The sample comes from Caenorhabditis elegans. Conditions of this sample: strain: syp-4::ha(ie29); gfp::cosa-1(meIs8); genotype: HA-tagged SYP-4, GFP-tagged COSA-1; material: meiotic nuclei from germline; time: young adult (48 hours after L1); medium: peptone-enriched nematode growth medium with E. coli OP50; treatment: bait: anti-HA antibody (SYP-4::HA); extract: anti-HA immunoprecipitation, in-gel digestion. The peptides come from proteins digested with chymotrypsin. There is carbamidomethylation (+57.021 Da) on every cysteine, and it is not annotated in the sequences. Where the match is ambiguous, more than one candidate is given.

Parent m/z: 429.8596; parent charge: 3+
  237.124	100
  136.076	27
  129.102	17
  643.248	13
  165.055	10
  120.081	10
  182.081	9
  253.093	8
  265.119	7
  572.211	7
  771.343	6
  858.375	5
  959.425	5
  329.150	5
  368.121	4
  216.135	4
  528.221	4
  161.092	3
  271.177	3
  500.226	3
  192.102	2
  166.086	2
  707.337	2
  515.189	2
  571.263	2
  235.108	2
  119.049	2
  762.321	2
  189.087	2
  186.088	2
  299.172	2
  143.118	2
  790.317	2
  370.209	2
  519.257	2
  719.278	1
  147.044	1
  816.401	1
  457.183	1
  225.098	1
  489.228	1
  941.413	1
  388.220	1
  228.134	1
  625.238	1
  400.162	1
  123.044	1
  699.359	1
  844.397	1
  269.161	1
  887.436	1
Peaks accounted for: {"imm F": 120.081, "imm Y": 136.076, "a2": 161.092, "y1": 182.081, "b2": 189.087, "b3-H2O": 299.172, "y2": 329.150, "int. DHD": 368.121, "b4-H2O": 370.209, "b4": 388.220, "int. FDH": 400.162, "int. GFDH": 457.183, "int. FDHD": 515.189, "b7": 707.337, "a8": 816.401, "b8": 844.397, "b9-H2O": 941.413, "b9": 959.425}
Possible identities:
1. TSKAGFDHDFY	99%
Mods: none | Formula: C59H78N14O19 | Share of listed intensity explained: 27% | Cleavages seen: 6 of 10 | Species: Caenorhabditis elegans | Neutral mass: 1286.557 Da | Residues whose order the peaks leave open: T1-S2, K3-A4, G5-D7